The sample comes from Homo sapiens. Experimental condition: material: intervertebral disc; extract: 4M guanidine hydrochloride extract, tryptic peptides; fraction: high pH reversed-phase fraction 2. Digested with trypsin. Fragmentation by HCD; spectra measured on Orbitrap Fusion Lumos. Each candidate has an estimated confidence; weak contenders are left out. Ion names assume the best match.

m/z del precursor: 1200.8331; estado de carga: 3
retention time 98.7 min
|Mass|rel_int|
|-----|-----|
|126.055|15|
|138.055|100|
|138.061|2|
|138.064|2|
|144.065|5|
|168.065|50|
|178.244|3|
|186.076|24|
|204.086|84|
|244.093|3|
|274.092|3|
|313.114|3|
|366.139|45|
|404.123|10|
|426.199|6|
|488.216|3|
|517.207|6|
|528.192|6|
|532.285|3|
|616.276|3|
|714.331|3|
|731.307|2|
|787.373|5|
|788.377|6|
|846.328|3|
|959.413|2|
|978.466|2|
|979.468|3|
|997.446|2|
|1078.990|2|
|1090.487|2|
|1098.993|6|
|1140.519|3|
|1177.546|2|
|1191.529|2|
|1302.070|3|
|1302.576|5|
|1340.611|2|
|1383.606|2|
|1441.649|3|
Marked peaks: 532.285 y4; 244.093 b2; 404.123 b3; 517.207 b4; 616.276 b5; 731.307 b6; 846.328 b7; 959.413 b8; 138.055 oxonium HexNAc fragment; 144.065 oxonium HexNAc fragment; 168.065 oxonium HexNAc-2H2O; 186.076 oxonium HexNAc-H2O; 204.086 oxonium HexNAc; 366.139 oxonium HexHexNAc; 528.192 oxonium Hex2HexNAc; 1098.993 Y0^2; 1302.070 Y2^2; 488.216 internal-C(cam)IVD; 1302.576 Y2^2 13C
Call: DQC(cam)IVDDITYNVNDTFHK carrying about 1403 Da of N-glycan of unsettled composition 90%
Measured neutral mass: 3599.477 Da